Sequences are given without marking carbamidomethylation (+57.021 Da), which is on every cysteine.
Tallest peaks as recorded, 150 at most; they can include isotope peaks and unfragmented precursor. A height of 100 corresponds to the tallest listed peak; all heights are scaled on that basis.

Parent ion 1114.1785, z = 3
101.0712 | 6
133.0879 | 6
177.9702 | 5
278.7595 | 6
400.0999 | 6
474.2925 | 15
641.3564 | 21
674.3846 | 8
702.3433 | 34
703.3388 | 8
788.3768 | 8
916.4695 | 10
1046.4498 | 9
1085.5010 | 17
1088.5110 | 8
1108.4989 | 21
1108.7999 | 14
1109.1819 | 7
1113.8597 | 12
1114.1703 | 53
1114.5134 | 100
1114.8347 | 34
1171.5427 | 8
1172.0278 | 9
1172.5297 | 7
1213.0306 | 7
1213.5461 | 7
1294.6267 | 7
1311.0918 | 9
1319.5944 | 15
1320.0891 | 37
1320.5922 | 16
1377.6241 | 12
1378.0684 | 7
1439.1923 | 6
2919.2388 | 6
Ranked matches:
1. VSQGSKDPAEGDGAQ[Deamidated]PEETPRDGDKPEETQGK, 0.40
Measured neutral mass: 3339.514 Da
Fragment assignments:
m/z 101.0712: Q immonium
m/z 702.3433: b7
m/z 788.3768: y7
m/z 916.4695: y8
m/z 1085.5010: y20++
m/z 1088.5110: y10
m/z 1108.4989: precursor-NH3+++
m/z 1114.1703: precursor+++
m/z 1114.5134: precursor+++ 13C
m/z 1171.5427: b12
m/z 1213.0306: b24++
m/z 1311.0918: y25-H2O++
m/z 1320.0891: y25++
m/z 1320.5922: y25++ 13C
m/z 1377.6241: y26++

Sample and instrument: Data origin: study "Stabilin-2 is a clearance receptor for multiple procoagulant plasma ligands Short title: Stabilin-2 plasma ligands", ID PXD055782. Sample organism: Homo sapiens. Sample details: material: cultured cells incubated with human plasma; treatment: human plasma and biotin (TurboID proximity labeling); extract: streptavidin pull-down of biotinylated proteins. Proteins were digested with trypsin. The fragmentation method was HCD, and the measurements were made on Q Exactive.